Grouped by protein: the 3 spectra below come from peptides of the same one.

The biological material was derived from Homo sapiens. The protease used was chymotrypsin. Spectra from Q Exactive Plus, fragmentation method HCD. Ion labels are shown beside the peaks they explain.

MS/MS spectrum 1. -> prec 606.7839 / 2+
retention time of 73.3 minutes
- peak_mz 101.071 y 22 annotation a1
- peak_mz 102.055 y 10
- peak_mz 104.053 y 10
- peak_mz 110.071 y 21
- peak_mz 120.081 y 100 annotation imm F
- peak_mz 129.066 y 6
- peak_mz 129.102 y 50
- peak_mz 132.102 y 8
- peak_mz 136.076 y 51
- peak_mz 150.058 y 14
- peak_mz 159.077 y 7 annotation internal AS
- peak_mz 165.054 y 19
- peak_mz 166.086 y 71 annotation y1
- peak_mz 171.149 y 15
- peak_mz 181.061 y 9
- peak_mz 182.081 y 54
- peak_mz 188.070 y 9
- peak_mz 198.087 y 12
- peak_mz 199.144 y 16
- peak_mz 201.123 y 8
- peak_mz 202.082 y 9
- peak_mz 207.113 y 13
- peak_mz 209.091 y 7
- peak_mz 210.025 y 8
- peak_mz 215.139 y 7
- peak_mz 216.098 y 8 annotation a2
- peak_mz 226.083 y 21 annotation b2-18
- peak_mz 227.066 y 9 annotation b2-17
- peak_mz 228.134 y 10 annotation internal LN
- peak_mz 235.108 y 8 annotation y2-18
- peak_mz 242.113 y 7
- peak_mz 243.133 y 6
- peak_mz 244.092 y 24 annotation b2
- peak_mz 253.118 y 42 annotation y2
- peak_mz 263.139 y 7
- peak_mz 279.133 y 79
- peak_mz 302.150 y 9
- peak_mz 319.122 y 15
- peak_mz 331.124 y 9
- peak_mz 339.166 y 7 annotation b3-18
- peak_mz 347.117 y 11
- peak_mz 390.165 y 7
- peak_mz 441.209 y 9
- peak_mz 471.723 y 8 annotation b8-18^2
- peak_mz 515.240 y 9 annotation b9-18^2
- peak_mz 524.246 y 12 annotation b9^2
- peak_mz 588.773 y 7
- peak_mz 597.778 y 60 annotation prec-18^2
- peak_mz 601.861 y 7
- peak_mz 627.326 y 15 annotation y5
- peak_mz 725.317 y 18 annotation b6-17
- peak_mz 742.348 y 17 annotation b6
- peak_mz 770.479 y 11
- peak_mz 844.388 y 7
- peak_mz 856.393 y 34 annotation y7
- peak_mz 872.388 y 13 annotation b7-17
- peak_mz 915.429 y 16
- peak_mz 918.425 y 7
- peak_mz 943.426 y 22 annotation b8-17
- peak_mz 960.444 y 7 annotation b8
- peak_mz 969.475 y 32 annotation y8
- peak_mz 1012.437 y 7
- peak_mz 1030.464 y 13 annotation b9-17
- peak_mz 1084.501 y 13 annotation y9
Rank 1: QDLNDRFASF
Reliability: 0.99

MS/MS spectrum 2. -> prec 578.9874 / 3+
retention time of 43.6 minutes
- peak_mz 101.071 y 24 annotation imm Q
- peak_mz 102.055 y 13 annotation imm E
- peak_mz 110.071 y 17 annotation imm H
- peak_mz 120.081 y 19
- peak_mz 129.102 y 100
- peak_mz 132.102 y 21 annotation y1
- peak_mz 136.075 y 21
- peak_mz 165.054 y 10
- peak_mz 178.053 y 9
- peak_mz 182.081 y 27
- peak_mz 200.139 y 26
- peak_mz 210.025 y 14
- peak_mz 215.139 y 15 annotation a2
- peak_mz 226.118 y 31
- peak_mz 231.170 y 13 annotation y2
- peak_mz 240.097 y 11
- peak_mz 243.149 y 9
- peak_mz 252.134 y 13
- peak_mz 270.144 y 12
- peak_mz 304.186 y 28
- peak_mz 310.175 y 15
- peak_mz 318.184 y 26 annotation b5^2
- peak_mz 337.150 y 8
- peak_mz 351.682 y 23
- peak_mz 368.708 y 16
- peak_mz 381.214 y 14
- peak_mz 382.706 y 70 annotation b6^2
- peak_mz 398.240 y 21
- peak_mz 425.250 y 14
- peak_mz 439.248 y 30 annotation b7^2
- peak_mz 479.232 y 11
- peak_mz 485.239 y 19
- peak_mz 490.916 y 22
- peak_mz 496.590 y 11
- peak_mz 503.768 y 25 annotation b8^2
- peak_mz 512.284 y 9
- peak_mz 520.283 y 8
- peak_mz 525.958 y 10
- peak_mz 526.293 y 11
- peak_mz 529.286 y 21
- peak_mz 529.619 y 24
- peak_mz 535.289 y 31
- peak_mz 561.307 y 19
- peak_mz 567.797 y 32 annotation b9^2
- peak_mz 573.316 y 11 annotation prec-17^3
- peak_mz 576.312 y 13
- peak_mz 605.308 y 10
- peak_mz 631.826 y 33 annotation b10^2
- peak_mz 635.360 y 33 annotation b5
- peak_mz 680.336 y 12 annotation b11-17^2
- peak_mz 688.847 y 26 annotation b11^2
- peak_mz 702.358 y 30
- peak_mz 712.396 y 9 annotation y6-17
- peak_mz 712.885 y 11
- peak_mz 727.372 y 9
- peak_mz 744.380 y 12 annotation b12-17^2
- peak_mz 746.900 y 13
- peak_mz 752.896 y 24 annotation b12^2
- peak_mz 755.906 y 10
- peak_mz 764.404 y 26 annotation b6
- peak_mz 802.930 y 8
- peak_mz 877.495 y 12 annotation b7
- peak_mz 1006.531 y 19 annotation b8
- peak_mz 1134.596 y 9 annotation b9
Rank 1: IERVHELEQQNKVL
Reliability: 0.99

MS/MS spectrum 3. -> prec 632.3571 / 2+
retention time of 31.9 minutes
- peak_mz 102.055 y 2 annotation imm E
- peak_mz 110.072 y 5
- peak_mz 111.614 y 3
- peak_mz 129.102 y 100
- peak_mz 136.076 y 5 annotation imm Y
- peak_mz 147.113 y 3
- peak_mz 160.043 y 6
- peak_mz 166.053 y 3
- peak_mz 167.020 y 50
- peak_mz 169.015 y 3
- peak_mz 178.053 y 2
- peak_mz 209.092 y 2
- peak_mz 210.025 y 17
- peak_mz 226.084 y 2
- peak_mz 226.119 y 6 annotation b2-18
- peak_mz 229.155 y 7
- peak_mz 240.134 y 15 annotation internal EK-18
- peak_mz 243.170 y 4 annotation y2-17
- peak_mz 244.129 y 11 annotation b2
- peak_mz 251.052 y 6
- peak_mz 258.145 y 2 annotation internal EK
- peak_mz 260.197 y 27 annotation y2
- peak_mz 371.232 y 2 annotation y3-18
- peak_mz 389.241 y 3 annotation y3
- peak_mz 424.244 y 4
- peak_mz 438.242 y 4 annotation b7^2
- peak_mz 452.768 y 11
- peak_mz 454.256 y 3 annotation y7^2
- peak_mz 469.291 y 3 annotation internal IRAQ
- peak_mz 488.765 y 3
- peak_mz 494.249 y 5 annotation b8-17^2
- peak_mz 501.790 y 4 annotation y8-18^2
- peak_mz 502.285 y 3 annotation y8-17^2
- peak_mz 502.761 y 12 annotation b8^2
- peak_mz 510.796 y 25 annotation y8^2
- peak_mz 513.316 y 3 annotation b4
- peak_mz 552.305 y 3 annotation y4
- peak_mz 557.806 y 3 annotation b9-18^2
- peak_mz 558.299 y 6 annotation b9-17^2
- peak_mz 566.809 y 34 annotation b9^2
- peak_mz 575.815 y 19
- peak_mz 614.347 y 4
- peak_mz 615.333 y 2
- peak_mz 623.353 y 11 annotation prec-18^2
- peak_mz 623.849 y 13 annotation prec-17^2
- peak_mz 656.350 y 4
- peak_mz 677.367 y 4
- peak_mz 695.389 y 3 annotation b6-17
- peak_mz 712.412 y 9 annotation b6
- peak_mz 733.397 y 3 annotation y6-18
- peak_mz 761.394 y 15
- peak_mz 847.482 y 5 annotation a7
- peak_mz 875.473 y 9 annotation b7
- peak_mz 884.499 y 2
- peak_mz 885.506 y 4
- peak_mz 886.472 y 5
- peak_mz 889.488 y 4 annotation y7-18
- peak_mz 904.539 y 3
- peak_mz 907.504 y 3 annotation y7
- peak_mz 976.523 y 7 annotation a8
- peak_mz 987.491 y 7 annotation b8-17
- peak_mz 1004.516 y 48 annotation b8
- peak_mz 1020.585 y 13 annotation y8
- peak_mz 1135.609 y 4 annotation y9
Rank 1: KDIRAQYEKL
Reliability: 0.99

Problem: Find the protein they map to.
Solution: Neurofilament light polypeptide (NEFL, P07196).

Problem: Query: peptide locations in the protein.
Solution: QDLNDRFASF (95-104), IERVHELEQQNKVL (105-118), KDIRAQYEKL (259-268).

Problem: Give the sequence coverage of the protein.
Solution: The peptides include 34 of the 543 residues of the protein (6%).